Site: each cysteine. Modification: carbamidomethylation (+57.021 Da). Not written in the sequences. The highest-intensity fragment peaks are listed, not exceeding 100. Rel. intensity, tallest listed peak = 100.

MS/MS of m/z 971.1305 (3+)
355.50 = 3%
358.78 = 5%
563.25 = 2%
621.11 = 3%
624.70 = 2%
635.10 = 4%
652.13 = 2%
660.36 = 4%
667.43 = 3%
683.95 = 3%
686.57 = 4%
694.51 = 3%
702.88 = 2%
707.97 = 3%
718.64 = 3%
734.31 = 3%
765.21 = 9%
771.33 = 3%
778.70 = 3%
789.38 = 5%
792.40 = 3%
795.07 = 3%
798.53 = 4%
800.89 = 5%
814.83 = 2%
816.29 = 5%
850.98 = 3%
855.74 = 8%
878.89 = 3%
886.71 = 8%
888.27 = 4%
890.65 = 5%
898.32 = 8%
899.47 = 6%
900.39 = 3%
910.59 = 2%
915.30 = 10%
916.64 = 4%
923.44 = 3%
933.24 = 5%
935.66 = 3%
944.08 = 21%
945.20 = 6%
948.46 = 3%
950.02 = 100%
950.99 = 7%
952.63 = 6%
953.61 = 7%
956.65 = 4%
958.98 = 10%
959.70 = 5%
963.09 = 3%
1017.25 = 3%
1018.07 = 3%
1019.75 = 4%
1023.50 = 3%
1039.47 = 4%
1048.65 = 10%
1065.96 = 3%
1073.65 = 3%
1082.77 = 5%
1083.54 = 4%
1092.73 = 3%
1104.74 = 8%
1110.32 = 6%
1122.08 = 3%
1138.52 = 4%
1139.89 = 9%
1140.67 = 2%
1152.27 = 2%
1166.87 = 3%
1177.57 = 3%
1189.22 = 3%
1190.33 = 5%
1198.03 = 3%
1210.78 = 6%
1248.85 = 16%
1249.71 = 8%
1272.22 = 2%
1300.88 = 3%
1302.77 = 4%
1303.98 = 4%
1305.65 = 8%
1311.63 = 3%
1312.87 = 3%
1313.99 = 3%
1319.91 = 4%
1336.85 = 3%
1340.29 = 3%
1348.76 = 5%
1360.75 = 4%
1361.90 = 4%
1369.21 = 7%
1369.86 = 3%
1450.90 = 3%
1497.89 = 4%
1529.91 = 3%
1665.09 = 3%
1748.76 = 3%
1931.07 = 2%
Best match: SQAETGEIKGHYLN[+0.9840]ATAGTCEEM[+15.9949]IKR
Probability correct: 60%
Not ruled out: SQAETGEIKGHYLN[+0.9840]ATAGTCEEM[+15.9949]LKR [25%]; none of these [15%]
Precursor neutral mass: 2910.370 Da
Explained peaks (top candidate): y8 (1082.77), y9 (1139.89), y10 (1210.78), y11 (1311.63), y13 (1497.89), y18^2 (1048.65), y24^2 (1348.76), b14 (1529.91), b14^2 (765.21), b18^2 (915.30), b19 (1931.07), b8-18 (798.53), b23^2 or y22^2 (1248.85)

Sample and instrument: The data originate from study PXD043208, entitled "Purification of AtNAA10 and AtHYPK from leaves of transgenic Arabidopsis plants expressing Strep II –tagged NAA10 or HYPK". Taxonomy: Arabidopsis thaliana. Recorded for this sample: material: leaf; time: 6 weeks after germination; medium: soil, short-day; extract: Strep-Tactin XT affinity pull-down eluate. Protease used: trypsin. The instrument was Q Exactive HF, and the fragmentation method was CID. Fragment m/z values are accurate only to about 0.5.